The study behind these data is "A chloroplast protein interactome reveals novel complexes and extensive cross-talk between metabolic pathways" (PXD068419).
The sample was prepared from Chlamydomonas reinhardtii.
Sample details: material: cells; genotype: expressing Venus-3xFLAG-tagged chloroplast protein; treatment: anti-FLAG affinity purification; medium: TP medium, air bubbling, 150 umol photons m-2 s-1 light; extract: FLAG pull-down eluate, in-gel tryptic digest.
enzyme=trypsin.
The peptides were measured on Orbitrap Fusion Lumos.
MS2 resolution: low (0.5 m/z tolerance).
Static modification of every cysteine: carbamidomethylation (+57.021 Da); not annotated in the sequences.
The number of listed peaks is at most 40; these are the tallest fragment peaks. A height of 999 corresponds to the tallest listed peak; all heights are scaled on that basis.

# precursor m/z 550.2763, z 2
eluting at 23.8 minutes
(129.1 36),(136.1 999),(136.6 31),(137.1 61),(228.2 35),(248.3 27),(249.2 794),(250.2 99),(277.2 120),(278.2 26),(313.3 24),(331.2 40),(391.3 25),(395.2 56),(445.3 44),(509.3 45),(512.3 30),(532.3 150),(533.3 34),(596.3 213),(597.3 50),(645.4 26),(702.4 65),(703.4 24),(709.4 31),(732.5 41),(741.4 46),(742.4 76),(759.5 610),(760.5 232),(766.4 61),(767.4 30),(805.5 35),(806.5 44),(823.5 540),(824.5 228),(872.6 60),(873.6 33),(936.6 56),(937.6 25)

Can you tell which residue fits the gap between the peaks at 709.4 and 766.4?
Measured gap 57.0 versus residue mass 57.0: a match to glycine (G).

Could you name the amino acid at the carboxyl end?
The residue is lysine (K).

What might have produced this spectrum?
YLGGISNM(ox)TK - 0.99

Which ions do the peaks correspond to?
mz,ion
129.1,y1-H2O
248.3,y2
249.2,a2
277.2,b2
391.3,b4
395.2,y3
509.3,y4
596.3,y5
597.3,y5+i
709.4,y6
766.4,y7
767.4,y7+i
805.5,y8-H2O
806.5,y8-NH3
823.5,y8
824.5,y8+i

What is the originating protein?
Putative ribosomal protein uS2-like (rps2-2, Q8HUH1), residues 111 to 120; number of other genes with the same peptide: 1.

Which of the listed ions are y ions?
y2, y3, y4, y5, y6, y7 and y8.

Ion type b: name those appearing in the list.
b2 and b4.